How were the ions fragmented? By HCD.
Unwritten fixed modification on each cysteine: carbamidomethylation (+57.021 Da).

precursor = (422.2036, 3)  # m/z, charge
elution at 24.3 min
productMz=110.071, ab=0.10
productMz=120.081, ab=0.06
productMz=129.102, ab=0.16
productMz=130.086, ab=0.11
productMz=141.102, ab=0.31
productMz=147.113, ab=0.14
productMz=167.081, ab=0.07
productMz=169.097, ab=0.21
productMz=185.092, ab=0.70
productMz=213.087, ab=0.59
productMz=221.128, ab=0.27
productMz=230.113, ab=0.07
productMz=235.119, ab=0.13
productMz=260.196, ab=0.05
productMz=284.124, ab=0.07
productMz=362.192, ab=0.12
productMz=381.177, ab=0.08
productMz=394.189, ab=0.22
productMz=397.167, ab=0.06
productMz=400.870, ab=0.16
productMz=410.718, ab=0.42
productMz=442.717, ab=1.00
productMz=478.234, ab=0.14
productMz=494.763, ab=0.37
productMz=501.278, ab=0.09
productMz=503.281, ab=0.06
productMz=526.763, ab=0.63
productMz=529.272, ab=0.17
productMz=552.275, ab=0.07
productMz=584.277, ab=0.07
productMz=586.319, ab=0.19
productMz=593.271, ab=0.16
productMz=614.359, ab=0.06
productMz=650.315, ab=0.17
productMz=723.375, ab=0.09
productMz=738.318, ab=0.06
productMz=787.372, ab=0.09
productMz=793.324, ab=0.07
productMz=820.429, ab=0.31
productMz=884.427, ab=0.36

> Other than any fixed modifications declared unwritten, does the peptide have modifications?
Yes - oxidation on M7.

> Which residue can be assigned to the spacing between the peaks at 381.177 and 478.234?
The gap amounts to 97.057; the matching residue is proline (P) at residue mass 97.053.

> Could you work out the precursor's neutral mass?
1263.589 Da. Working: subtract the proton mass 1.00728 from the m/z, then multiply by 3.

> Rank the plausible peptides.
PDPAPHM[Oxidation]ENLK (0.99)

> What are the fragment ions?
y7++ = 442.717 | a2 = 185.092 | y9++ = 526.763 | b2 = 213.087 | y7-CH4SO++ = 410.718 | y9-CH4SO++ = 494.763 | y7 = 884.427 | y7-CH4SO = 820.429 | internal-PA-CO = 141.102 | y6++ = 394.189 | internal-PA = 169.097 | y5-CH4SO = 586.319 | y5 = 650.315 | prec-CH4SO+++ = 400.870 | y1-H2O = 129.102 | b5 = 478.234 | y1 = 147.113 | internal-PH = 235.119 | y6-CH4SO++ = 362.192 | y1-NH3 = 130.086 | imm. H = 110.071 | y6 = 787.372 | y6-CH4SO = 723.375 | b4 = 381.177 | y10++ = 584.277 | y10-CH4SO++ = 552.275 | internal-DPA = 284.124 | y4 = 503.281 | internal-PHM[Oxidation]ENL = 738.318 | y2 = 260.196

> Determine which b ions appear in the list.
b2, b4 and b5.

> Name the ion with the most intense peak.
The peak at m/z 442.717 is the ion y7++, which here means the last 7 residues (PHMENLK), charge 2+.